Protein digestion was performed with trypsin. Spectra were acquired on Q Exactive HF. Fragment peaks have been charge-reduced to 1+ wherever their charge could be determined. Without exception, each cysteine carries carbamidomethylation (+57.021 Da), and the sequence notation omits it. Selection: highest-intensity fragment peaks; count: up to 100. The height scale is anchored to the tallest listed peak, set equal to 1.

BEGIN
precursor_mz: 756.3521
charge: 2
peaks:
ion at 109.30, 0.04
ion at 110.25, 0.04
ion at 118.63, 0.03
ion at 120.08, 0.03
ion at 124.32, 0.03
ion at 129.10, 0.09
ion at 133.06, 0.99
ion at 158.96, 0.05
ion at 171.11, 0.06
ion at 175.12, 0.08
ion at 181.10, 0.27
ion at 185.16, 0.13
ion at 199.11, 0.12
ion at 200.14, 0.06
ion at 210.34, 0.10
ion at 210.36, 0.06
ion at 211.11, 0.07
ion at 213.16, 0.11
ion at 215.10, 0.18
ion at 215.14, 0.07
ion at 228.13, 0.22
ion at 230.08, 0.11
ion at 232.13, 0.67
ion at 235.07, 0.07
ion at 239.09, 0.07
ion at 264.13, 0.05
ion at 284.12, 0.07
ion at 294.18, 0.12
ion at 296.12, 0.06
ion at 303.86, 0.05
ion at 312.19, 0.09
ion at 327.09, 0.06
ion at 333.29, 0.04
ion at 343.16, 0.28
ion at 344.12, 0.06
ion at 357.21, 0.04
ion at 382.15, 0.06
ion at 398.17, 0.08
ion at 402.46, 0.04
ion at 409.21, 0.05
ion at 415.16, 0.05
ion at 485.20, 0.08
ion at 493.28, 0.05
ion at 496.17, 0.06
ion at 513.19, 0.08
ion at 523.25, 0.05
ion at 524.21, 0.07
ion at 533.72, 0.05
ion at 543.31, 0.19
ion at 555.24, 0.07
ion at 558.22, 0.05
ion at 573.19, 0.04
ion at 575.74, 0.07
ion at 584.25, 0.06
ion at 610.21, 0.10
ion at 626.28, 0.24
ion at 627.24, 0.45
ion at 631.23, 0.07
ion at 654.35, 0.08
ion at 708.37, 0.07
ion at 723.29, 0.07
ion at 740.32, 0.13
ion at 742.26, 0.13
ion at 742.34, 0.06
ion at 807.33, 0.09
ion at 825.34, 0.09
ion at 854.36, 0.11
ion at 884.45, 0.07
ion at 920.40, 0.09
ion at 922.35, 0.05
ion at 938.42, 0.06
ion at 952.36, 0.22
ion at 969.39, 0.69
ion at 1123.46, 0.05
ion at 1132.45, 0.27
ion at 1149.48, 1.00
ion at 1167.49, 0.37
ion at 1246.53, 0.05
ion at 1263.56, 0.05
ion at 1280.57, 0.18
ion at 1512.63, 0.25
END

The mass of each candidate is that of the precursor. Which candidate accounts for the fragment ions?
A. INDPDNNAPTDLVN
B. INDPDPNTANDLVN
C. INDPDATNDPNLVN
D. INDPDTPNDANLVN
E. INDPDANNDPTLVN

The answer is INDPDANNDPTLVN, option E. The matched b and y ions number 8 for A, 8 for B, 8 for C, 7 for D and 12 for E.

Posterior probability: 0.99
Peak assignments: [(133.06, "y1"), (171.11, "int PT-CO"), (181.10, "int PT-H2O"), (185.16, "int LV-CO"), (199.11, "int PT"), (200.14, "a2"), (211.11, "b2-NH3"), (213.16, "int LV"), (215.10, "y2-NH3"), (215.14, "int TL"), (228.13, "b2"), (230.08, "int ND"), (232.13, "y2"), (284.12, "int PDA"), (294.18, "int PTL-H2O"), (312.19, "int PTL"), (343.16, "b3"), (344.12, "int NND"), (398.17, "int PDAN"), (415.16, "int DANN"), (543.31, "y5"), (555.24, "b5"), (626.28, "b6"), (627.24, "int PDANND"), (723.29, "b7-NH3"), (740.32, "b7"), (854.36, "b8"), (952.36, "b9-NH3"), (969.39, "b9"), (1149.48, "b11-H2O"), (1167.49, "b11"), (1263.56, "b12-NH3"), (1280.57, "b12")]